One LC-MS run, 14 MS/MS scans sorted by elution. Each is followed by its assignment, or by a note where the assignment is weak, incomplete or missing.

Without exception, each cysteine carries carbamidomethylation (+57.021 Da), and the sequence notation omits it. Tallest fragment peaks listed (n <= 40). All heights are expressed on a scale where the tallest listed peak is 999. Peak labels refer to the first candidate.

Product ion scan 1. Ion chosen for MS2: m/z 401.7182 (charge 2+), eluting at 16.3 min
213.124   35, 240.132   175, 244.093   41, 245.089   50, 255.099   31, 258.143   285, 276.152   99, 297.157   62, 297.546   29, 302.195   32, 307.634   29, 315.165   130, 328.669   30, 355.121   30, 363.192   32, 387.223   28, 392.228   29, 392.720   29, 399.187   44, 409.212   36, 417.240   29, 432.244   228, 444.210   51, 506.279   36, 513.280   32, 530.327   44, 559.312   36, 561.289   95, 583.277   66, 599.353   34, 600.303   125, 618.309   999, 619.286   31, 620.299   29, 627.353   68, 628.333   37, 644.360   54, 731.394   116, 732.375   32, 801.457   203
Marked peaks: no assignments
Candidates, best first: none found

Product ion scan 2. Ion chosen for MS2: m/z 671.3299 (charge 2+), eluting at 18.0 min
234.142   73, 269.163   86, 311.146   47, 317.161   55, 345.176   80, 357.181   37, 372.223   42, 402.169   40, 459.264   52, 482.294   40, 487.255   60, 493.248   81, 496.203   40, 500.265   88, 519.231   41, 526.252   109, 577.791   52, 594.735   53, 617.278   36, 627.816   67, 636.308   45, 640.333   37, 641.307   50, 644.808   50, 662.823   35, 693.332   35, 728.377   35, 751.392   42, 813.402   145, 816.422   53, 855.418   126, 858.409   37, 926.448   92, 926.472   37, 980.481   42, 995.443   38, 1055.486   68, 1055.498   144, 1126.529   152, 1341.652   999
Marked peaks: no assignments
Candidates, best first: unassigned

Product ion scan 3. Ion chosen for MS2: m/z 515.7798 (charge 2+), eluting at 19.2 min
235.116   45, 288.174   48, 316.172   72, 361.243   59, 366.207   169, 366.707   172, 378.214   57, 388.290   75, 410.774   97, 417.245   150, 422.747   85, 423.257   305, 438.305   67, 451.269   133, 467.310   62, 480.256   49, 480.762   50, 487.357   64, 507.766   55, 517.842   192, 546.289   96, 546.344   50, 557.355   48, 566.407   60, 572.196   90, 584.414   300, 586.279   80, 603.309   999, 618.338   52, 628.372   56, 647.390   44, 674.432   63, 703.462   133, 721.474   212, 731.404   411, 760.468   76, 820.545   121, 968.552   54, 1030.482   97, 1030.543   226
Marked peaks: no assignments
Candidates, best first: no reliable match

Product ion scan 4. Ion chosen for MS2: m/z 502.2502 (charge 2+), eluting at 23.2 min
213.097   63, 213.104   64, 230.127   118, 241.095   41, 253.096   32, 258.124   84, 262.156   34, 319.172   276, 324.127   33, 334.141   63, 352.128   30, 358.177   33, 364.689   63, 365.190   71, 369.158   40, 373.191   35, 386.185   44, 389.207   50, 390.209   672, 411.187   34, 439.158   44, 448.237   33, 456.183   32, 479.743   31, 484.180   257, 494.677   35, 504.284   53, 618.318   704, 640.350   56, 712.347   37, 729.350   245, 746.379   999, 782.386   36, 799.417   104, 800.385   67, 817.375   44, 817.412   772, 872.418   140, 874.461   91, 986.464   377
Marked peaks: no assignments
Candidates, best first: not identified

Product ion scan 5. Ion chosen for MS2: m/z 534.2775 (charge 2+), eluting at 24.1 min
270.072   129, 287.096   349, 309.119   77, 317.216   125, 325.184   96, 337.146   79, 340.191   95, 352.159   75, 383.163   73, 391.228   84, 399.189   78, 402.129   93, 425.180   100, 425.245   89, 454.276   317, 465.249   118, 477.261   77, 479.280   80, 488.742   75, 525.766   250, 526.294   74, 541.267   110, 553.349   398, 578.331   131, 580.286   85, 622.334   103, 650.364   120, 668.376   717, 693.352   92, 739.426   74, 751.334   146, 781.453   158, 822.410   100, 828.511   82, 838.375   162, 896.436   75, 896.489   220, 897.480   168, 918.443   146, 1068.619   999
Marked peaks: no assignments
Candidates, best first: unidentified

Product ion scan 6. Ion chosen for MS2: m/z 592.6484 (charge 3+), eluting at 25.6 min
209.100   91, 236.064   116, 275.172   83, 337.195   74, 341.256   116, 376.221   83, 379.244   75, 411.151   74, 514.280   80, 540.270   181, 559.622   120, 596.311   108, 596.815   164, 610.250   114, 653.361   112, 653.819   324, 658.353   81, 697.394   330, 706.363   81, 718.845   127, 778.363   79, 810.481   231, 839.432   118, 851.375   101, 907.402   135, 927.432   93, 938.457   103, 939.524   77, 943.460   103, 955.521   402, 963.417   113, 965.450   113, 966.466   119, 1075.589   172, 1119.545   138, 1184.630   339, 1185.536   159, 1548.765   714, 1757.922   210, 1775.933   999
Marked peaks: no assignments
Candidates, best first: no reliable match

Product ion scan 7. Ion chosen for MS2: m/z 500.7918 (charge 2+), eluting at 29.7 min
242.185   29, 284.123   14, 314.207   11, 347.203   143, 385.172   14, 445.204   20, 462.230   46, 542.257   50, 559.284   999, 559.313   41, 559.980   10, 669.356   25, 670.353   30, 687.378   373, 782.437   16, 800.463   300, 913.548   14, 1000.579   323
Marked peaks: no assignments
Candidates, best first: none found

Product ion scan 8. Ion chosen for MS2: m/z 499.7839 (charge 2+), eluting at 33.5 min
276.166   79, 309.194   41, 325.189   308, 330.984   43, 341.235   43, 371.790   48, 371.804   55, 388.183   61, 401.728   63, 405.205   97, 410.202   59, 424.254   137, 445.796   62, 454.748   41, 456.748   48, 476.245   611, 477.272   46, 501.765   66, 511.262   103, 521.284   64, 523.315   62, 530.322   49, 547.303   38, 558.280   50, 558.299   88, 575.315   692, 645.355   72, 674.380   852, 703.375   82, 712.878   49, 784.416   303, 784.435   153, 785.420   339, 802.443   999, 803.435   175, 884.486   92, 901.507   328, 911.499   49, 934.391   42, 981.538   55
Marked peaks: no assignments
Candidates, best first: unassigned

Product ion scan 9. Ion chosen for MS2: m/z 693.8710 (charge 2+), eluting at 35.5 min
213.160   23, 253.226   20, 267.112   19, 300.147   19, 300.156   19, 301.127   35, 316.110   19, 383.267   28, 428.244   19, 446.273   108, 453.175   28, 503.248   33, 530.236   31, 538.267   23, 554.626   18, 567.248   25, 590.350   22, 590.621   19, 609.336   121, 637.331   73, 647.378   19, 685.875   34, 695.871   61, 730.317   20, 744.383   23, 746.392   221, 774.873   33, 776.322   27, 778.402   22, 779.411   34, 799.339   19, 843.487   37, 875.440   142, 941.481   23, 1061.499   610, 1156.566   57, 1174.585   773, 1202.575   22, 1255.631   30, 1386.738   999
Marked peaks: no assignments
Candidates, best first: not identified

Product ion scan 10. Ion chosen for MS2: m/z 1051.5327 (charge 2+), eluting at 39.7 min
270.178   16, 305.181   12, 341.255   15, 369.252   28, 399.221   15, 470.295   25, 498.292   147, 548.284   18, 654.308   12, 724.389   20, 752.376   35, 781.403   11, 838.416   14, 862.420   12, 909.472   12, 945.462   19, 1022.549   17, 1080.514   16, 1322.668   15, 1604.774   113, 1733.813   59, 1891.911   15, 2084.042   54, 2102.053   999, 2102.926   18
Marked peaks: no assignments
Candidates, best first: not identified

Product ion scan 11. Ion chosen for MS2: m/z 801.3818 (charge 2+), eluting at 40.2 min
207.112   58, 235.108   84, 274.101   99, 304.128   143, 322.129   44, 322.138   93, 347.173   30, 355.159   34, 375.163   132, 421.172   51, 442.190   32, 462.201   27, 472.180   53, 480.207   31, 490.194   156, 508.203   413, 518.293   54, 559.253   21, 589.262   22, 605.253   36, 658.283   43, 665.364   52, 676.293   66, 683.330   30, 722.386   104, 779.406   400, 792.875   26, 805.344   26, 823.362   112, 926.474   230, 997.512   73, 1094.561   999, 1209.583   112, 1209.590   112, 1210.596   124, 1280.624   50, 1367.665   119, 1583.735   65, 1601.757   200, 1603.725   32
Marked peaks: no assignments
Candidates, best first: none found

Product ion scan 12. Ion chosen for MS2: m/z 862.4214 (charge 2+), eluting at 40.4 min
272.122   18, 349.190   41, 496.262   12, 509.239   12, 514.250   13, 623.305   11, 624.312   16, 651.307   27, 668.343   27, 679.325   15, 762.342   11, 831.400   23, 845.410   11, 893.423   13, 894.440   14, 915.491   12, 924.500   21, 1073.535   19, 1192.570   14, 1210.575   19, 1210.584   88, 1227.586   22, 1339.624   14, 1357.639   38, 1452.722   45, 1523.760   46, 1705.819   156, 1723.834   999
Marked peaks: no assignments
Candidates, best first: unidentified

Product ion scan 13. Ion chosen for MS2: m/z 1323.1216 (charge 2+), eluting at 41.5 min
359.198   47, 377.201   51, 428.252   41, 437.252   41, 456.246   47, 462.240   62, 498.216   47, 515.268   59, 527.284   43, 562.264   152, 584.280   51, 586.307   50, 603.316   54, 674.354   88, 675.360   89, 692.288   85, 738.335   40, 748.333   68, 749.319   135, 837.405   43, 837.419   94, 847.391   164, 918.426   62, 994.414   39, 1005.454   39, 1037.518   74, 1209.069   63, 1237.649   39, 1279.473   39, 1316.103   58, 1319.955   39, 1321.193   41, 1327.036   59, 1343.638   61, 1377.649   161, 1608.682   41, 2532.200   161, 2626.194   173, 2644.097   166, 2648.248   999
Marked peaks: no assignments
Candidates, best first: unknown

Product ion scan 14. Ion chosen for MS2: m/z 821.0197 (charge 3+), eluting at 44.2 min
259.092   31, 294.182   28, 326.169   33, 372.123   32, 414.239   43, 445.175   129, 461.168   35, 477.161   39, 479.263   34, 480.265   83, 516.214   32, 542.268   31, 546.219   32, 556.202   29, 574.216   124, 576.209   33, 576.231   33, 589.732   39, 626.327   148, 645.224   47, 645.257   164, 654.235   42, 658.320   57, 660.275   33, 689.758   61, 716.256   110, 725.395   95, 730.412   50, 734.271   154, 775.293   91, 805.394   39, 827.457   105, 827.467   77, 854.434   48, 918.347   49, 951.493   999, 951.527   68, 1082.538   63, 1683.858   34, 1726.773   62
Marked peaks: no assignments
Candidates, best first: no peptide assigned
Some peaks fit a peptide that may have been co-isolated: EEMGDTAPSMEEAMPEVFGQFK [z=3] - b(2) 259.092, y(2) 294.182, y(4) 479.263, y(5) 626.327, y(6) 725.395, b(7) 734.271, b(9) 918.347, y(8) 951.493, y(9) 1082.538, y(15) 1726.773

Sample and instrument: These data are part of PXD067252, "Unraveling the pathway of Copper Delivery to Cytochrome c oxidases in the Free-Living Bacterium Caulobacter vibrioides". The sample is from Caulobacter vibrioides NA1000. Sample details: strain: NA1000; material: whole cells. Proteolysis: trypsin. Tandem mass spectra were obtained on timsTOF Pro.